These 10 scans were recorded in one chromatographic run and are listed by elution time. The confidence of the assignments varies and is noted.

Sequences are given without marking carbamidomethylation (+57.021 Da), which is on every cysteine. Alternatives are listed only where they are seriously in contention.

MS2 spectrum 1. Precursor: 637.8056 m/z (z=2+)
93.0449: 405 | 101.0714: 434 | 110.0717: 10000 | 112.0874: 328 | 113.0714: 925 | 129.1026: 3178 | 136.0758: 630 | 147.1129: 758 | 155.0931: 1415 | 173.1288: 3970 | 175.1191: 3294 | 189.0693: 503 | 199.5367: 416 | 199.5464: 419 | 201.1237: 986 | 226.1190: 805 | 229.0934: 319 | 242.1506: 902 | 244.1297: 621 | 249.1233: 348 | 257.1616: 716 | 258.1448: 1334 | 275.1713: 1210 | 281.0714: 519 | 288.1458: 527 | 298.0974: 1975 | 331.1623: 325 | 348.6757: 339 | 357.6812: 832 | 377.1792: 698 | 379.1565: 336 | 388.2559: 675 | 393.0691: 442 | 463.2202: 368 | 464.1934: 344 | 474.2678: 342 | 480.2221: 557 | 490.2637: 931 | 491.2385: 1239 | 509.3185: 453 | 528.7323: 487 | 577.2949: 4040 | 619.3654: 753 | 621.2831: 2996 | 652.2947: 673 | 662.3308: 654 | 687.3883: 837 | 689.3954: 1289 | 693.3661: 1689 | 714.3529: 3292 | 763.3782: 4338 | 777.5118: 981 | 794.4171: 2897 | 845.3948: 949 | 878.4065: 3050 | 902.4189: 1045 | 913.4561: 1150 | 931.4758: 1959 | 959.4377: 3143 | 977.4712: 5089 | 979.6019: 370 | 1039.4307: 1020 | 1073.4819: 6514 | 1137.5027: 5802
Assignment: SLNGGMHSLSDR picked at isotope +1
P(correct): 99%
Close rivals: none
Intensity explained: 42%; Stretches of unproven order: S1-L2, S10-D11
Assignments: immonium H (110.0717), immonium R-NH3 (112.0874), a2 (173.1288), y1 (175.1191), int(GM) (189.0693), b2 (201.1237), int(NGG) (229.0934), y6-H2O++ (348.6757), y6++ (357.6812), y3 (377.1792), y9++ (480.2221), y4 (490.2637), y10-NH3++ (528.7323), y5 (577.2949), y6 (714.3529), y7 (845.3948), y8 (902.4189), y9 (959.4377), y10 (1073.4819)

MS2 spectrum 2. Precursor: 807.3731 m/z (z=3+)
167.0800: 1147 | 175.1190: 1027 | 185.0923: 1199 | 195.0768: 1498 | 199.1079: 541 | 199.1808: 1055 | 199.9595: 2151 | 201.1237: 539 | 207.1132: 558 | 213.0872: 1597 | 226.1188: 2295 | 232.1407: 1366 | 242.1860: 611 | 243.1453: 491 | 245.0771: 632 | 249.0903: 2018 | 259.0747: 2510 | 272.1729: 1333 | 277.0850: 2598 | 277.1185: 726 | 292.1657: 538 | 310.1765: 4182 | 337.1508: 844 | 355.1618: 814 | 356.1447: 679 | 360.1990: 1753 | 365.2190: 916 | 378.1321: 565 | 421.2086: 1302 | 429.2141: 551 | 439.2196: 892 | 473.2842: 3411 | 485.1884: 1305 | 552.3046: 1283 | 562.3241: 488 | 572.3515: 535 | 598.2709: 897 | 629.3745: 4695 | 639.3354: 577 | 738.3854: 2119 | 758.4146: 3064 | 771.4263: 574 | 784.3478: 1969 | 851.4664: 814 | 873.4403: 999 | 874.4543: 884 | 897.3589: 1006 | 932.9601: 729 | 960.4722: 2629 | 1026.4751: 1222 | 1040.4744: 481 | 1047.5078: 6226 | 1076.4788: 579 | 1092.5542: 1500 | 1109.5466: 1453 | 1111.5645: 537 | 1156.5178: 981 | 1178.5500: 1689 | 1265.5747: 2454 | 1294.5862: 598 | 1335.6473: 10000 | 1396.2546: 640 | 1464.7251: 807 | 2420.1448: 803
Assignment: M[Oxidation]ETTSFENKPEEELWLEYK picked at isotope +1
P(correct): 95%
Close rivals: none
Intensity explained: 38%; Stretches of unproven order: M1-E2, T4-K9, P10-E11, Y18-K19
Assignments: b2-CH4SO (213.0872), a2 (249.0903), b2-H2O (259.0747), b2 (277.0850), y2-H2O (292.1657), y2 (310.1765), int(PEE) (356.1447), b3 (378.1321), y3-H2O (421.2086), int(ELW) (429.2141), y3 (439.2196), int(PEEE) (485.1884), y4 (552.3046), int(PEEEL) (598.2709), y5 (738.3854), int(PEEELW) (784.3478), y6 (851.4664), y8 (1109.5466), y10 (1335.6473)

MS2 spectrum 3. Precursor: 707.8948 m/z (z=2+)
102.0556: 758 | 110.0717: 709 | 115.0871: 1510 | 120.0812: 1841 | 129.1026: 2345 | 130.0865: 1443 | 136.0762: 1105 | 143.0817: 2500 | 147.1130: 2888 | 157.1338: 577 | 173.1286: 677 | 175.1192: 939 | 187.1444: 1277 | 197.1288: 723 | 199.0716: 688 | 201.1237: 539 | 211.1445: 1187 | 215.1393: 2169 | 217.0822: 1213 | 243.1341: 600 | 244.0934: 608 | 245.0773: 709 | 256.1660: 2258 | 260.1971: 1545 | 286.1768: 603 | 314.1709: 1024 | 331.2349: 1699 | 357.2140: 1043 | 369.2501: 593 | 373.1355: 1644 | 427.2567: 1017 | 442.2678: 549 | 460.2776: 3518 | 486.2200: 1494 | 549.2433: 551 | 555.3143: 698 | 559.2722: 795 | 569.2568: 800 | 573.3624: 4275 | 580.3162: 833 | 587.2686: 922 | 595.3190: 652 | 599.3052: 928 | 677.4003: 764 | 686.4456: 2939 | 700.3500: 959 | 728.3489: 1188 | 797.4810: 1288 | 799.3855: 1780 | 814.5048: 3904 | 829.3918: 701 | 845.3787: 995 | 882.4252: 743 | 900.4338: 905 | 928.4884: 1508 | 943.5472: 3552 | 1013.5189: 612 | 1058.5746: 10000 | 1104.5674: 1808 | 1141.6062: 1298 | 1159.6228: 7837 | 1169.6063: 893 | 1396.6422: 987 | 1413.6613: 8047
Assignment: AALTN[Deamidated]EQIIEAIK
P(correct): 99%
Close rivals: none
Intensity explained: 66%; Stretches of unproven order: none
Assignments: immonium E (102.0556), a2 (115.0871), y1-H2O (129.1026), y1-NH3 (130.0865), b2 (143.0817), y1 (147.1130), int(LT-CO) (187.1444), int(LT-H2O) (197.1288), int(TN[Deamidated]-H2O) (199.0716), int(LT) (215.1393), int(TN[Deamidated]) (217.0822), int(IE) (243.1341), int(N[Deamidated]E) (245.0773), b3 (256.1660), y2 (260.1971), int(ALT) (286.1768), int(IEA) (314.1709), y3 (331.2349), b4 (357.2140), int(N[Deamidated]EQ) (373.1355), int(IIEA) (427.2567), y4-H2O (442.2678), y4 (460.2776), int(N[Deamidated]EQI) (486.2200), y5 (573.3624), y10++ (580.3162), y6 (686.4456), y7-NH3 (797.4810), y7 (814.5048), y8 (943.5472), y9 (1058.5746), y10-H2O (1141.6062), y10 (1159.6228)

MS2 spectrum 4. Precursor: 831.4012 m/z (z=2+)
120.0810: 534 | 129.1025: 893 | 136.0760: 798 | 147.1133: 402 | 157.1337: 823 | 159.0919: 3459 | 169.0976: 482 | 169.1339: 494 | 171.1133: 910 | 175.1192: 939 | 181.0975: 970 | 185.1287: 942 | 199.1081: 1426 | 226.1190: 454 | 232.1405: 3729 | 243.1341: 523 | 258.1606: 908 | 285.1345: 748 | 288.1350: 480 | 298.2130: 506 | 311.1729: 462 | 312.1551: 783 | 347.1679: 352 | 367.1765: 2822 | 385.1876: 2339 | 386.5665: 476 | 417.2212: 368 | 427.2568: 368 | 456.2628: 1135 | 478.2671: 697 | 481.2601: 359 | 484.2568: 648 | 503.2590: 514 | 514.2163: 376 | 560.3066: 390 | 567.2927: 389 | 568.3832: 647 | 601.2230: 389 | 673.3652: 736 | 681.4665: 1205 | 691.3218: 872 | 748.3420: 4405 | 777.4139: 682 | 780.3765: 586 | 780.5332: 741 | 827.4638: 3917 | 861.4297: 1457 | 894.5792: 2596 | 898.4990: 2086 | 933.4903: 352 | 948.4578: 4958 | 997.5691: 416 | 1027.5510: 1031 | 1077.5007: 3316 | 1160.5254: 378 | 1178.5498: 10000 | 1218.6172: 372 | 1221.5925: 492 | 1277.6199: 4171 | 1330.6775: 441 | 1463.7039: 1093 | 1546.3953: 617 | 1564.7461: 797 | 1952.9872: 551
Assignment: PTWVTESIGGMGVDGR
P(correct): 99%
Close rivals: none
Intensity explained: 62%; Stretches of unproven order: G10-M11, G12-V13
Assignments: immonium W (159.0919), a2 (171.1133), y1 (175.1192), b2-H2O (181.0975), b2 (199.1081), y2 (232.1405), int(TW) (288.1350), y3 (347.1679), b3-H2O (367.1765), b3 (385.1876), a4 (456.2628), b4 (484.2568), y5 (503.2590), b5-H2O (567.2927), y7 (691.3218), y8 (748.3420), y9 (861.4297), y10 (948.4578), y11 (1077.5007), y12 (1178.5498), y13 (1277.6199), y14 (1463.7039), y15 (1564.7461)

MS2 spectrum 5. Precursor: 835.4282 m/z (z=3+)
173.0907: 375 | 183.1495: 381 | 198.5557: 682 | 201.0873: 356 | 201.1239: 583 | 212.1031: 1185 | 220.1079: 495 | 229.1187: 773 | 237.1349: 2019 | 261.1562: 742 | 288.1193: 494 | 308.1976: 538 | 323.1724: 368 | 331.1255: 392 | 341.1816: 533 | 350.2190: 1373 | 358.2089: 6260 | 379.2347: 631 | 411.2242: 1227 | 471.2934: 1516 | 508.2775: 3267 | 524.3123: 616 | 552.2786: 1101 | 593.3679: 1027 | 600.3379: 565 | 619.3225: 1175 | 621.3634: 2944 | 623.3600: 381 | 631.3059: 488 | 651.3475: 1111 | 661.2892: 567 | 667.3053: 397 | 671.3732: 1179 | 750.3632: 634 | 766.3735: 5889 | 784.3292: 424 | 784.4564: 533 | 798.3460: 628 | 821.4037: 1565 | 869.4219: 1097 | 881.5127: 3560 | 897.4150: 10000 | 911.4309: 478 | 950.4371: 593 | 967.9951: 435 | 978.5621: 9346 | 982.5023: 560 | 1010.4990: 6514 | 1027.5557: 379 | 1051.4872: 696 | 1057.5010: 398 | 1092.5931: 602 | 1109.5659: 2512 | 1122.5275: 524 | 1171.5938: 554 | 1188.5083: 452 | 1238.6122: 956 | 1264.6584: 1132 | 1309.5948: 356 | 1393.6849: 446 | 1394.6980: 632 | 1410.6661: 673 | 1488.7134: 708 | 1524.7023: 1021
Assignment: VHISDVDMIVEGDNPPLAEIPNK picked at isotope +2
P(correct): 99%
Close rivals: none
Intensity explained: 81%; Stretches of unproven order: V1-H2, S4-D5, G12-D13, N22-K23
Assignments: int(AE-CO) (173.0907), int(AE) (201.0873), int(IS) (201.1239), int(NP) (212.1031), int(VE) (229.1187), b2 (237.1349), y2 (261.1562), int(PPL) (308.1976), y3-NH3 (341.1816), b3 (350.2190), y3 (358.2089), int(PPLA) (379.2347), int(PLAE) (411.2242), y4 (471.2934), int(PPLAE) (508.2775), int(PLAEI) (524.3123), b5 (552.2786), y5 (600.3379), int(PPLAEI) (621.3634), b6 (651.3475), y6 (671.3732), b7 (766.3735), y7 (784.4564), a8 (869.4219), y8 (881.5127), b8 (897.4150), y9 (978.5621), a9 (982.5023), b9 (1010.4990), b10 (1109.5659), b11 (1238.6122), y12 (1264.6584), b13 (1410.6661), b14 (1524.7023)

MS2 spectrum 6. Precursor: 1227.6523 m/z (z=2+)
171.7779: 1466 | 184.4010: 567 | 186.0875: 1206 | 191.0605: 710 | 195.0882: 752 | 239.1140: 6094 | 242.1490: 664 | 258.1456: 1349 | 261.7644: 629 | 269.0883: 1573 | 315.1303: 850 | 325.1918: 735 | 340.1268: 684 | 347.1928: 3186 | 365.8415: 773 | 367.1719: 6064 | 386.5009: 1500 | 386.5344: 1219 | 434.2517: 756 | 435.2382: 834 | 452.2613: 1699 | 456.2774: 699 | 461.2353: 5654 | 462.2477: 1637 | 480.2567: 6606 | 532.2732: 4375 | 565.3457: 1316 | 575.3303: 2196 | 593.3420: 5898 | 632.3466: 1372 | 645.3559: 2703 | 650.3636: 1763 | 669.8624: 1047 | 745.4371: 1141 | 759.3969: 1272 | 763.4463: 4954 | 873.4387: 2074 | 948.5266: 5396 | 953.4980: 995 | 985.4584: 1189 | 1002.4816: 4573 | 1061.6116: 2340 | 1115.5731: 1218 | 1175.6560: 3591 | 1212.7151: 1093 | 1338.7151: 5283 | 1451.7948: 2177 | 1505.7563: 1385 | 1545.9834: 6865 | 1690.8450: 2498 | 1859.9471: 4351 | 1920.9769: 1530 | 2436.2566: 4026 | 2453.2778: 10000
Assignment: HTGALLGLGQINYIENNLANAEK picked at isotope +1
P(correct): 99%
Close rivals: none
Intensity explained: 77%; Stretches of unproven order: H1-T2, G3-A4, G9-Q10, A21-K23
Assignments: int(GQ) (186.0875), b2 (239.1140), int(QI) (242.1490), y2-H2O (258.1456), int(NAE) (315.1303), y3 (347.1928), b4 (367.1719), a5 (452.2613), y4 (461.2353), b5-H2O (462.2477), b5 (480.2567), y5 (532.2732), a6 (565.3457), b6-H2O (575.3303), b6 (593.3420), b7-H2O (632.3466), y6 (645.3559), b7 (650.3636), b13++ (669.8624), b8-H2O (745.4371), y7 (759.3969), b8 (763.4463), y8 (873.4387), b10 (948.5266), y9-NH3 (985.4584), y9 (1002.4816), b11 (1061.6116), y10 (1115.5731), b12 (1175.6560), b13 (1338.7151), b14 (1451.7948), y13 (1505.7563), y15 (1690.8450), parent (2453.2778)

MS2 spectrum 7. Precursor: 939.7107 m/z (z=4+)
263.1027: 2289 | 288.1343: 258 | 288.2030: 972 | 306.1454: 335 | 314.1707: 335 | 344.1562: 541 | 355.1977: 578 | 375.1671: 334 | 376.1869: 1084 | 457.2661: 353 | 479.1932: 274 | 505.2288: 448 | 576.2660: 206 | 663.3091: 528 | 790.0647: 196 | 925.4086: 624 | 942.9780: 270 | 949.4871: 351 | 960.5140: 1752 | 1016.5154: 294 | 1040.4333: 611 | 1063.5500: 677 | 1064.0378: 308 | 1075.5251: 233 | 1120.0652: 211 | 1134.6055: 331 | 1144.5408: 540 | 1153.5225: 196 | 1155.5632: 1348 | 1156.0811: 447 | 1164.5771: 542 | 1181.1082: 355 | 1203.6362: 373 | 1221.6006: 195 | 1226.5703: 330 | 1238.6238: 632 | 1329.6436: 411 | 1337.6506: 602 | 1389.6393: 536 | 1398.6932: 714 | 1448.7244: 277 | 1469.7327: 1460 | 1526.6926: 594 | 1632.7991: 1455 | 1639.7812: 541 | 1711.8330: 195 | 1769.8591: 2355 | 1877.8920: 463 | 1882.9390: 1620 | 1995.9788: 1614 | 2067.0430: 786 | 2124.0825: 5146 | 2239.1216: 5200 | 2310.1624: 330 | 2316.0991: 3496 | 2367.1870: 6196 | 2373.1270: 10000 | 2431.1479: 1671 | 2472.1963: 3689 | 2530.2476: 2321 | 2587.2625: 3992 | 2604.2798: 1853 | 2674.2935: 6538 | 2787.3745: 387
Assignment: DFIEASFGTISGYGAN[Deamidated]GAIIHYAPRPETCATLEPK picked at isotope +1
P(correct): 90%
Close rivals: none
Intensity explained: 56%; Stretches of unproven order: D1-F2, F7-T9, A18-I19, P24-K35
Assignments: b2 (263.1027), int(ASF-H2O) (288.1343), int(ASF) (306.1454), int(IEA) (314.1707), y3-H2O (355.1977), b3 (376.1869), b4 (505.2288), b5 (576.2660), b6 (663.3091), y20++ (1120.0652), y21++ (1155.5632), y25++ (1337.6506), y12 (1398.6932), y13 (1469.7327), y14 (1632.7991), y15 (1769.8591), y16 (1882.9390), y18 (2067.0430), y19 (2124.0825), y20 (2239.1216), y21 (2310.1624), y22 (2367.1870), y23 (2530.2476), y24 (2587.2625), y25 (2674.2935), y26 (2787.3745)

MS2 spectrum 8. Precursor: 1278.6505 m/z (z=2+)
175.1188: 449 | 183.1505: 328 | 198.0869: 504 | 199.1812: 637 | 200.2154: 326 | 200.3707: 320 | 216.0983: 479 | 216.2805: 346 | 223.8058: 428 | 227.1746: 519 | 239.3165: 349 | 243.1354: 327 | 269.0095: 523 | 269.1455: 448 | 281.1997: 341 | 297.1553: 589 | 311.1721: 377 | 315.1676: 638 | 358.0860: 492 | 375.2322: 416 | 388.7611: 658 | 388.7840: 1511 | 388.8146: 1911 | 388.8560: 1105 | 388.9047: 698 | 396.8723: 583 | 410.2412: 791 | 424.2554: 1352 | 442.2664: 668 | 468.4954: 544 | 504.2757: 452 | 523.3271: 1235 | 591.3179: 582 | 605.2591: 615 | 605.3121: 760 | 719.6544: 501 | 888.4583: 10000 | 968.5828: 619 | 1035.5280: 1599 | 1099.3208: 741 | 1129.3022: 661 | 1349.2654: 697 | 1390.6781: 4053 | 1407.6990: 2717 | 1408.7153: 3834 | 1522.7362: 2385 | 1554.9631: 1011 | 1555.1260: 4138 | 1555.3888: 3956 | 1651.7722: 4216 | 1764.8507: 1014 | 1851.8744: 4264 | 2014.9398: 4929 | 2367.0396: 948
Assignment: IINTVYSLEDQPFFPWTESLR picked at isotope +1
P(correct): 99%
Close rivals: none
Intensity explained: 58%; Stretches of unproven order: N3-T4, S7-L8, Q11-F13, W16-T17, S19-L20
Assignments: y1 (175.1188), int(NT-H2O) (198.0869), a2 (199.1812), int(NT) (216.0983), b2 (227.1746), int(LE) (243.1354), int(NTV-H2O) (297.1553), int(NTV) (315.1676), y3 (375.2322), b4-H2O (424.2554), b4 (442.2664), y4 (504.2757), b5-H2O (523.3271), y7 (888.4583), y8 (1035.5280), y11-NH3 (1390.6781), y11 (1407.6990), y12 (1522.7362), y13 (1651.7722), b15 (1764.8507), y15 (1851.8744), y16 (2014.9398)

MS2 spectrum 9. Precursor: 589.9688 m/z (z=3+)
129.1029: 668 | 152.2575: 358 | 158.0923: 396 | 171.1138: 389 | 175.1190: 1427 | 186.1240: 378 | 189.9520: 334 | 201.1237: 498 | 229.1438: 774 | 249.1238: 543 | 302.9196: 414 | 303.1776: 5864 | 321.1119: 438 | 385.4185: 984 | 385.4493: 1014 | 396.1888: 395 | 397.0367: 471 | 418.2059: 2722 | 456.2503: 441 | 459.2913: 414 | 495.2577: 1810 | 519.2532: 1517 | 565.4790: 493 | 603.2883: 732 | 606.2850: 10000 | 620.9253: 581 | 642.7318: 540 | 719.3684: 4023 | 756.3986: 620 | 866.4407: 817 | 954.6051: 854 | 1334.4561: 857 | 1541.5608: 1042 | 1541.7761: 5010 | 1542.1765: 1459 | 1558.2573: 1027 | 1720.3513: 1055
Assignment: EGLNVIEFFISTN[Deamidated]GAR
P(correct): 90%
Close rivals: none
Intensity explained: 58%; Stretches of unproven order: E1-F8, G14-A15
Assignments: y1-NH3 (158.0923), int(GL) (171.1138), y1 (175.1190), int(IS) (201.1237), y3 (303.1776), b4-H2O (396.1888), y4 (418.2059), b5-H2O (495.2577), y5 (519.2532), y6 (606.2850), y7 (719.3684), y8 (866.4407)

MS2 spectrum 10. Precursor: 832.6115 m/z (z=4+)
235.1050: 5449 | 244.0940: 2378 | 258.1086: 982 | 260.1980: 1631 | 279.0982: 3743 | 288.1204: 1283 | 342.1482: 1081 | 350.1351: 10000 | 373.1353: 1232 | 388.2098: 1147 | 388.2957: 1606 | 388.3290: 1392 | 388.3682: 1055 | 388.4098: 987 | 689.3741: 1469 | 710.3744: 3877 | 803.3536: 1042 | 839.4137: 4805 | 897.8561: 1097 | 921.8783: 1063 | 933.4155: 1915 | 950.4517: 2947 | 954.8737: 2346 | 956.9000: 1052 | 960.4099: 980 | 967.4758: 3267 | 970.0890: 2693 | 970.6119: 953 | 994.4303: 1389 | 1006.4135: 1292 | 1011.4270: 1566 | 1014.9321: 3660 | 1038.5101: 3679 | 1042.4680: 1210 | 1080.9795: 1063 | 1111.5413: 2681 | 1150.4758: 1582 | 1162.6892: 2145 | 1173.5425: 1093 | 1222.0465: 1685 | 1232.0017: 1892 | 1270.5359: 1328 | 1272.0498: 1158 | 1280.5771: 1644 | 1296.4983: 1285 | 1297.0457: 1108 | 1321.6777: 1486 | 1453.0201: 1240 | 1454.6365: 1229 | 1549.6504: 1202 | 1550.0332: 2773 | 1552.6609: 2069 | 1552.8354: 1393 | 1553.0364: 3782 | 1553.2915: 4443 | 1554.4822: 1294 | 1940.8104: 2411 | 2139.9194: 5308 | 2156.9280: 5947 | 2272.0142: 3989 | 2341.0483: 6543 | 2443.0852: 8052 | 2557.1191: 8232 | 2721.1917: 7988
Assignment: AYDAGEYDTAIEYSQLAENFAQESAEYIK plus a calcium ion in place of two protons (+37.947 Da), site not determined
P(correct): 40%
Close rivals: another sequence or form 60%
Assignments: b2 (235.1050), int(DAG) (244.0940), int(QE) (258.1086), y2 (260.1980), int(YD) (279.0982), int(DTA) (288.1204), b3 (350.1351), int(DAGE) (373.1353), y6 (710.3744), y7 (839.4137), y16++ (933.4155), y8-NH3 (950.4517), y8 (967.4758), y17++ (1014.9321), y9 (1038.5101), y21++ (1222.0465), b14 (1549.6504), y18-H2O (2139.9194), y21 (2443.0852), y23 (2721.1917)

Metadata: The sample was digested using trypsin. Spectra from Q Exactive.